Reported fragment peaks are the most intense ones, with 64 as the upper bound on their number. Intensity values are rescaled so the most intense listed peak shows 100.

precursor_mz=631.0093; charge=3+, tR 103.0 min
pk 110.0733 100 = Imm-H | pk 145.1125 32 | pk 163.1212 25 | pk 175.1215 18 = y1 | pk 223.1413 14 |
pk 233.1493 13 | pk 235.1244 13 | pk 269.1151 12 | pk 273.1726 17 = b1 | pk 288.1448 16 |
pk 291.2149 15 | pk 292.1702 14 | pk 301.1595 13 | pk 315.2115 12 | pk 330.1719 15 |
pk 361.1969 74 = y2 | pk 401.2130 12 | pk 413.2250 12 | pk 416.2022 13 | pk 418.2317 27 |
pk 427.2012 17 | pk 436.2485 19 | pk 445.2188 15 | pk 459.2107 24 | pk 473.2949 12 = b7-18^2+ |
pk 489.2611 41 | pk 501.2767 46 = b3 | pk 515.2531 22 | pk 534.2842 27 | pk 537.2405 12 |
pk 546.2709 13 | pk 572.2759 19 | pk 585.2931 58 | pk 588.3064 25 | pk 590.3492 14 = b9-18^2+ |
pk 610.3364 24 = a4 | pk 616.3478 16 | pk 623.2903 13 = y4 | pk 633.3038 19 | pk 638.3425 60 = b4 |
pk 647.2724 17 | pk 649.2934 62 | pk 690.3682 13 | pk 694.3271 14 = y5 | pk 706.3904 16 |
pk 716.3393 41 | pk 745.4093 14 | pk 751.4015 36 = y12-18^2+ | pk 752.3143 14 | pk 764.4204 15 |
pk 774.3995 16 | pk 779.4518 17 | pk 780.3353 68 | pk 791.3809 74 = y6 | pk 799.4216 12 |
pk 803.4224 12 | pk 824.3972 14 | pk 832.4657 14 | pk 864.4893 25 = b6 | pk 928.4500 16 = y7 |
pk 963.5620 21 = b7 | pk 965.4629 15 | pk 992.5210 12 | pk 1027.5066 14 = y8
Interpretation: (itraq4)-QVEHLLVHPAFDWR
Match probability: 99%
Lower-ranked matches: none close
Formula: C86[13C]3H131N24[15N]O21 | Calculated mass: 1890.0022 Da | Backbone bonds with an ion: 10 of 13 | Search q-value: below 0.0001 | Precursor neutral mass: 1890.006 Da

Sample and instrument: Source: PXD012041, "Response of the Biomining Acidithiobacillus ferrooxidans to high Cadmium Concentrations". Species: Acidithiobacillus ferrooxidans ATCC 53993. Sample details: strain: ATCC 53993; material: cells; itraq mix: control (114), adapted to 100 mM CdSO4 (115), 60 min shock in 75 mM CdSO4 (116). Cleaved with trypsin. The measurements were made on TripleTOF 5600.